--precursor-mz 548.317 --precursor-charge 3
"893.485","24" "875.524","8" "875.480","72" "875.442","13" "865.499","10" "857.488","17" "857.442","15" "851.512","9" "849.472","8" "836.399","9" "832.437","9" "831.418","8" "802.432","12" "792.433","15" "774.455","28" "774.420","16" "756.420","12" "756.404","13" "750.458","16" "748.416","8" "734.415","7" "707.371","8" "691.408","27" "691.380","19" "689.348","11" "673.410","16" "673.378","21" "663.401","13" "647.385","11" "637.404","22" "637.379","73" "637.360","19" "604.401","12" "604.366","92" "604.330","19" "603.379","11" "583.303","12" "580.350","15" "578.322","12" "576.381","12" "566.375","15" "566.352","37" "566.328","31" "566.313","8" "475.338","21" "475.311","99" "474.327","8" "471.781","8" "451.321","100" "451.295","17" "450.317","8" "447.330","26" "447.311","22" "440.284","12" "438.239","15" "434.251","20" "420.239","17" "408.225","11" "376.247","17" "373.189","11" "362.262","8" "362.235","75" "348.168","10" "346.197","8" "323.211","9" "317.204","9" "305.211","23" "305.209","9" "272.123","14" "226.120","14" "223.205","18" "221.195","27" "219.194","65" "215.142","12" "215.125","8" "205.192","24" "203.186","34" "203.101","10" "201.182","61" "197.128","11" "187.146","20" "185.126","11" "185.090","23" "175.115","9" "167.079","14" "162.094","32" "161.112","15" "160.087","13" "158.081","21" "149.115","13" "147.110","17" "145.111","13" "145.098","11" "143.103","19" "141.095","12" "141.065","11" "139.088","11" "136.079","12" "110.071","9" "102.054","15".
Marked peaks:
102.05,imm E
305.21,tag ion
362.24,b(1)
447.33,a(2)
451.32,y(1)
475.31,b(2)
566.35,y(2)
604.37,b(3)
637.38,y(3)
673.38,b(4)-H2O
691.38,b(4)
750.46,y(4)
774.42,b(5)-H2O
792.43,b(5)
851.51,y(5)
875.48,b(6)-H2O
893.49,b(6)
Candidate peptides:
1. (itraq8)-GLESTTLADK(itraq8), probability 99%
Theoretical neutral mass: 1641.9399 Da
Matched intensity: 36%
Bond coverage: 9 of 9
Order taken from the database: none

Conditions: Taxonomy: Felis catus. Experimental condition: time: 7 days post-infection. Cleavage enzyme: trypsin. The instrument was TripleTOF 5600.